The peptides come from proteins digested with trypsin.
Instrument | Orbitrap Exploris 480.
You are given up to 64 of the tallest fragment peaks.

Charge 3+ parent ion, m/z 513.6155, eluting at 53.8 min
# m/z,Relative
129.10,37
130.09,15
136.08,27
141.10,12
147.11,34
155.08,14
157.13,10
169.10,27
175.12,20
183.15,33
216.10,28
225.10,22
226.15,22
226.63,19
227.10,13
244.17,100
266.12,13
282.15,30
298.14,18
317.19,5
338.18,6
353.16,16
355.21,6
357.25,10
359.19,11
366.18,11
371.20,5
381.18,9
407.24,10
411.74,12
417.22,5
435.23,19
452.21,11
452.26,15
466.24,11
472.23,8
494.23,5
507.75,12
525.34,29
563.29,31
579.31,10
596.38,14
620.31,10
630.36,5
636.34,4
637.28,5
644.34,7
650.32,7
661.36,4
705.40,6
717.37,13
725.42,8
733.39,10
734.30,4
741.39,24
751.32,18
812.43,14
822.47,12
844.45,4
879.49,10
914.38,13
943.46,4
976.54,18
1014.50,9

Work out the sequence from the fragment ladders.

From precursor m/z 513.6155 and charge 3+, the neutral mass comes to 1537.825 Da.

y series, read from the C-terminus, starting from water plus a proton (19.018):
y1 147.11: +128.09 = K
y2 244.17: +97.06 = P
y3 357.25: +113.08 = L/I
y5 525.34: +168.09 = a gap (could be A + P, in either order)
y6 596.38: +71.04 = A
y7 725.42: +129.04 = E
y8 822.47: +97.05 = P
y9 879.49: +57.02 = G
y10 976.54: +97.05 = P
Going from the last y ion to the whole peptide (MH+): 562.29 = residues not identified by this step

b series from the N-terminal end, starting value H+ (1.007):
b? 435.23: +434.22 = residues not identified by this step
b? 563.29: +128.06 = Q
b? 717.37: +154.08 = a gap (could be G + P, in either order)
b? 943.46: +226.09 = a gap (could be E + P, in either order)
b? 1014.50: +71.04 = A

Combined: [434.22]QPGPEA[168.09]LPK. These steps give only the mass of each gap. Any L could be I.

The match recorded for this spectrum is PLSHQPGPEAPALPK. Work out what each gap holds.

Gap 434.22 -> PLSH (434.228)
Gap 168.09 -> PA (168.090)
Its calculated mass is 1537.825 Da, and the precursor gives 1537.825.

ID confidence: 99%
Explained peaks: {"129.10": "y1-H2O+", "130.09": "y1-NH3+", "141.10": "internal AP-CO", "147.11": "y1+", "155.08": "internal PG", "169.10": "internal AP", "183.15": "a2+", "225.10": "internal SH", "226.15": "y2-H2O+", "227.10": "internal PE", "244.17": "y2+", "266.12": "internal HQ", "282.15": "b5++", "298.14": "internal PEA", "338.18": "internal LSH", "353.16": "internal SHQ", "357.25": "y3+", "359.19": "b7++", "381.18": "internal PGPE", "407.24": "a4+", "411.74": "y8++", "417.22": "b4-H2O+", "435.23": "b4+", "452.21": "internal PGPEA", "466.24": "internal LSHQ", "472.23": "b9++", "507.75": "b10++", "525.34": "y5+", "563.29": "b5+", "579.31": "internal PEAPAL", "596.38": "y6+", "717.37": "b7+", "725.42": "y7+", "822.47": "y8+", "879.49": "y9+", "943.46": "b9+", "976.54": "y10+", "1014.50": "b10+"}